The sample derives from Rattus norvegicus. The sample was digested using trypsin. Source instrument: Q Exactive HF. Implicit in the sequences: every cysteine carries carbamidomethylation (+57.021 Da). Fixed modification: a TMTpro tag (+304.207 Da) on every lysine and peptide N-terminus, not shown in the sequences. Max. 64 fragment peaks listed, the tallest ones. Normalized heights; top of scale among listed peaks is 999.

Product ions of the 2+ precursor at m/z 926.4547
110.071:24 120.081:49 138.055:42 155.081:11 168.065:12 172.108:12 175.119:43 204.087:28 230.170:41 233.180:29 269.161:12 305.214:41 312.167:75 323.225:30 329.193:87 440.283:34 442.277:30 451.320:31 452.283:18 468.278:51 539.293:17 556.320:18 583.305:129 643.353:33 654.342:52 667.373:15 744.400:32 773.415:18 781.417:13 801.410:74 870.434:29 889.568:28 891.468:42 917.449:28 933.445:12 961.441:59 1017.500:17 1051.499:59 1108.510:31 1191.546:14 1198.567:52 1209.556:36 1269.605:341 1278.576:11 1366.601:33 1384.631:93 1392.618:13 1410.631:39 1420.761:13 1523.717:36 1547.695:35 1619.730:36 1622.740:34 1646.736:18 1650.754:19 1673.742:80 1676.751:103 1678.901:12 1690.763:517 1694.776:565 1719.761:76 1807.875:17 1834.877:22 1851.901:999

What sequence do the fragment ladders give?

From precursor m/z 926.4547 and charge 2+, the neutral mass comes to 1850.895 Da.

With water plus a proton (19.018) as the starting point, the y ladder from the C-terminus reads:
y1 175.119: +156.101 = R
y3 329.193: +154.074 = possibly G + P
y4 442.277: +113.084 = L/I
y5 556.320: +114.043 = N
y6 643.353: +87.033 = S
y7 744.400: +101.047 = T
y8 891.468: +147.068 = F
y9 1051.499: +160.031 = C(+57.02)
y10 1198.567: +147.068 = F
y11 1269.605: +71.038 = A
y12 1384.631: +115.026 = D
From the final y ion to the whole peptide (MH+): 467.27 = Y with the terminal +304.21

Starting from a proton (1.007), the b series reads from the N-terminus:
b1 468.278: +467.271 = Y with the terminal +304.21
b2 583.305: +115.027 = D
b3 654.342: +71.037 = A
b4 801.410: +147.068 = F
b5 961.441: +160.031 = C(+57.02)
b6 1108.510: +147.069 = F
b7 1209.556: +101.046 = T
b9 1410.631: +201.075 = possibly N + S
b10 1523.717: +113.086 = L/I
Between the last b ion and the whole peptide (MH+ - H2O): 310.17 = a gap, left open

Partial sequence: YDAFCFTSNL[154.074]R. L = Leu or Ile.

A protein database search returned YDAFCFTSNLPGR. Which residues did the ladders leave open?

PG weighs 154.074, for the gap of 154.074.
The peptide's calculated mass is 1850.895 Da.

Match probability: 0.99
Marked peaks: 1851.901 [parent+]; 1269.605 [y11+]; 583.305 [b2+]; 1384.631 [y12+]; 329.193 [y3+]; 312.167 [y3-NH3+]; 801.410 [b4+]; 1051.499 [y9+]; 961.441 [b5+]; 1198.567 [y10+]; 654.342 [b3+]; 468.278 [b1+]; 120.081 [immonium F]; 175.119 [y1+]; 891.468 [y8+]; 305.214 [whole tag]; 1410.631 [b9+]; 1209.556 [b7+]; 1523.717 [b10+]; 440.283 [a1+]; 643.353 [y6+]; 744.400 [y7+]; 1108.510 [b6+]; 442.277 [y4+]; 917.449 [parent-H2O++]; 556.320 [y5+]; 773.415 [a4+]; 539.293 [y5-NH3+]; 1191.546 [b7-H2O+]; 1392.618 [b9-H2O+]; 933.445 [a5+]; 1278.576 [b8-H2O+]